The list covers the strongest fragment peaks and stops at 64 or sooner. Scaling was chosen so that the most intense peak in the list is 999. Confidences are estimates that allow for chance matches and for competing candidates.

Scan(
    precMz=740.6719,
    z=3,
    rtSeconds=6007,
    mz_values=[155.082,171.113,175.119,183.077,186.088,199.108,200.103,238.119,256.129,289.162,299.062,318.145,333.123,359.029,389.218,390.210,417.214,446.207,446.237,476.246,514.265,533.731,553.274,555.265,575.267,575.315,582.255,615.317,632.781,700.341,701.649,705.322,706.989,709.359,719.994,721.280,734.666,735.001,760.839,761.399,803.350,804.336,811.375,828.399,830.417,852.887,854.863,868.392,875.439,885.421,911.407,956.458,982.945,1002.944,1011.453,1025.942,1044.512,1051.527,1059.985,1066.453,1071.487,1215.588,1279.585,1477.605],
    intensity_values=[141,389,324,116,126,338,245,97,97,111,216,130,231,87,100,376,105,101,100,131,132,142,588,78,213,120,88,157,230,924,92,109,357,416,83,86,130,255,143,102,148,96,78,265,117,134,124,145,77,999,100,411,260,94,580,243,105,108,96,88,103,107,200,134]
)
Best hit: TPGPYVKEM(diox)NDAGQFYTNR, 85%; or none of these, 15%
Chemical formula: C96H142N26O33S
Cleavages seen: 15 of 18
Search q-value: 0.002
From protein: Adenylyl cyclase-associated protein (capt, Q9VPX6)
Position in protein: 467-485
Order not shown by the fragments: P4-Y5, E8-N10
Annotation: 155.08 int(PG), 171.11 a2, 175.12 y1, 186.09 int(GQ), 199.11 b2, 238.12 b3-H2O, 256.13 b3, 289.16 y2, 318.15 int(GPY), 390.21 y3, 417.21 int(GPYV), 514.27 int(PGPYV), 553.27 y4, 575.27 b10²⁺, 615.32 b6, 632.78 b11²⁺, 700.34 y5, 706.99 y18³⁺, 734.67 precursor-H2O³⁺, 735.00 precursor-NH3³⁺, 760.84 b14²⁺, 803.35 y13²⁺, 811.38 y6-NH3, 828.40 y6, 852.89 y14²⁺, 868.39 y7-NH3, 885.42 y7, 956.46 y8, 982.95 y16²⁺, 1002.94 y17-NH3²⁺, 1011.45 y17²⁺, 1059.99 y18²⁺, 1071.49 y9, 1477.61 y12

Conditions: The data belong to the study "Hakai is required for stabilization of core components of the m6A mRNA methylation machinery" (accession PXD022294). The sample originates from Drosophila melanogaster. Sample details: strain: S2R+; material: cells; genotype: control knockdown (lacZ dsRNA). Digestion protease: trypsin. Instrument used: Q Exactive Plus. Fragmentation used: HCD.